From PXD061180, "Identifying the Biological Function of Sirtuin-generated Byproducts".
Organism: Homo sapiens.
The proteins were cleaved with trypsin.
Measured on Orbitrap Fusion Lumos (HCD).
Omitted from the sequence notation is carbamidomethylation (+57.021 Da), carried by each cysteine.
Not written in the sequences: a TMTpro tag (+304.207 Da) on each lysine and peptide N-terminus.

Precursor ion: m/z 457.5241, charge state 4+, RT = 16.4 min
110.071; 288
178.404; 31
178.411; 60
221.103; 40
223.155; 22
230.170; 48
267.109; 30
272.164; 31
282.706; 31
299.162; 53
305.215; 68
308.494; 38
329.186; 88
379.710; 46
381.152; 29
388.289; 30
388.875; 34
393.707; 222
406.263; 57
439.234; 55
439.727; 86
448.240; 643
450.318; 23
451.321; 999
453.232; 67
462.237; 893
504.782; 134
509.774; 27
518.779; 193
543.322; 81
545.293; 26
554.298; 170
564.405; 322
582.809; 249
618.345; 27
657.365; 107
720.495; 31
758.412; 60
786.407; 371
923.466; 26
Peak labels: 451.321 -> y1; 564.405 -> y2; 282.706 -> y2^2; 720.495 -> y4; 406.263 -> b1; 543.322 -> b2; 272.164 -> b2^2; 657.365 -> b3; 329.186 -> b3^2; 786.407 -> b4; 393.707 -> b4^2; 923.466 -> b5; 462.237 -> b5^2; 308.494 -> b5^3; 518.779 -> b6^2; 554.298 -> b7^2; 582.809 -> b8^2; 388.875 -> b8^3; 453.232 -> b5-18^2; 509.774 -> b6-18^2; 545.293 -> b7-18^2; 758.412 -> a4; 267.109 -> int. EH; 381.152 -> int. HNE; 110.071 -> imm H; 305.215 -> tag ion
Proposed peptide: THNEHLAGVLK 99%
PTMs: only the fixed ones; Formula: C69[13C]14H137N19[15N]4O22; Mass error: +0.7 ppm; Share of listed intensity explained: 78%; Observed mass: 1826.067 Da; Order taken from the database: none